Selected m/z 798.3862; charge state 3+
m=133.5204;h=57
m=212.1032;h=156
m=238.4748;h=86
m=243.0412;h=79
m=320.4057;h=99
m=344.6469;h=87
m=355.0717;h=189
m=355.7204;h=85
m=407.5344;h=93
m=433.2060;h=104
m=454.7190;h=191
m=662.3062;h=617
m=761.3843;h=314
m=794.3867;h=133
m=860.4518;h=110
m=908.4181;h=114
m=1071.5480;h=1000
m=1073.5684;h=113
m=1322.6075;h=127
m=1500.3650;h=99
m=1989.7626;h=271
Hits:
1. LTSHSPGNNVSNNPNVVTQGNDK | very likely
PTMs: none
Molecular formula: C97H157N33O38
Theoretical neutral mass: 2392.1367 Da
Share of listed intensity explained: 69%
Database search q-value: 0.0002
Protein match: C-type lectin domain-containing protein 180-like isoform X1 (LOC113494897, A0A7E5VLP3)
Precursor neutral mass: 2392.137 Da
Fragment assignments: 212.1032 = internal NP, 433.2060 = y4, 454.7190 = b9++, 662.3062 = y6, 761.3843 = y7, 794.3867 = b8, 860.4518 = y8, 908.4181 = b9, 1071.5480 = y10, 1322.6075 = b13

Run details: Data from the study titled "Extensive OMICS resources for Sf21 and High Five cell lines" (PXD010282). Organisms in this study: Spodoptera frugiperda and Trichoplusia ni. Sample details: strain: High Five; material: cells; extract: tryptic peptides, high pH reversed-phase prefractionated; method: MaxQuant Andromeda peak list, HCD FTMS. Proteolysis was carried out with trypsin. Fragment peaks have been charge-reduced to 1+ wherever their charge could be determined.